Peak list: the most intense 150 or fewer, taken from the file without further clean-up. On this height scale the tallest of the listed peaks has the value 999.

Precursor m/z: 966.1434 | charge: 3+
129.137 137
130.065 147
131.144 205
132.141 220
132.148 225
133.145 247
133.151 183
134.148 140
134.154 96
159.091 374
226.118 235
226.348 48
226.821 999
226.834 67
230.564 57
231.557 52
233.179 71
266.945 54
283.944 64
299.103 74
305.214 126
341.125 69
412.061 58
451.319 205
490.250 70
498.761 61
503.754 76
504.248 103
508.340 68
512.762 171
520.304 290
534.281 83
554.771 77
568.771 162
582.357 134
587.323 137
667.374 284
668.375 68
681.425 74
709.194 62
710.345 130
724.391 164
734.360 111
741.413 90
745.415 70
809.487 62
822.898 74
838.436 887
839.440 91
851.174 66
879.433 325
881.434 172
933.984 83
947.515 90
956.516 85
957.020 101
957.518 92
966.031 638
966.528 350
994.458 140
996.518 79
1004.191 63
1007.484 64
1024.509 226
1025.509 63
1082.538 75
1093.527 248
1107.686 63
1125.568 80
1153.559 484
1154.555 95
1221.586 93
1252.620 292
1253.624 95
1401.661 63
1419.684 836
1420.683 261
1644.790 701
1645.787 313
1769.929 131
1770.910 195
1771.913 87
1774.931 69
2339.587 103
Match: (tmtpro)-GSAFGNWEVPQPTQVDYENNLAR, 0.99
Precursor error: -1.0 ppm | Backbone bonds with an ion: 13 of 22 | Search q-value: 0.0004 | From protein: tRNA 2-selenouridine synthase (selU, Q6MK43) | Protein positions: 180-202 | Neutral mass: 2895.408 Da | Order not shown by the fragments: G1-A3, P10-Q11, P12-T13, Y17-E18, N19-R23
Fragment matches: 129.137 reporter, 131.144 reporter, 132.141 reporter, 132.148 reporter, 133.145 reporter, 133.151 reporter, 134.148 reporter, 134.154 reporter, 159.091 imm. W, 226.118 int. PQ, 305.214 intact tag, 520.304 b3, 587.323 y5, 667.374 b4, 668.375 b4 isotope, 710.345 y12^2+, 724.391 b5, 822.898 y14^2+, 838.436 b6, 839.440 b6 isotope, 879.433 y7, 994.458 y8, 996.518 a7, 1007.484 b7-NH3, 1024.509 b7, 1025.509 b7 isotope, 1093.527 y9, 1125.568 a8, 1153.559 b8, 1154.555 b8 isotope, 1221.586 y10, 1252.620 b9, 1253.624 b9 isotope, 1401.661 y12-H2O, 1419.684 y12, 1420.683 y12 isotope, 1644.790 y14, 1645.787 y14 isotope

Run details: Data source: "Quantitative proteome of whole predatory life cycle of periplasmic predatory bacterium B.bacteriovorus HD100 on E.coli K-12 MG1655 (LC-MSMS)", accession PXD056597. Sample origin: Bdellovibrio bacteriovorus HD100. Sample details: strain: HD100 and K-12 MG1655; material: cell pellet; genotype: wild type; medium: Ca/HEPES buffer. Peptides were generated by digestion with trypsin. The experiment used Orbitrap Fusion Lumos as its mass spectrometer.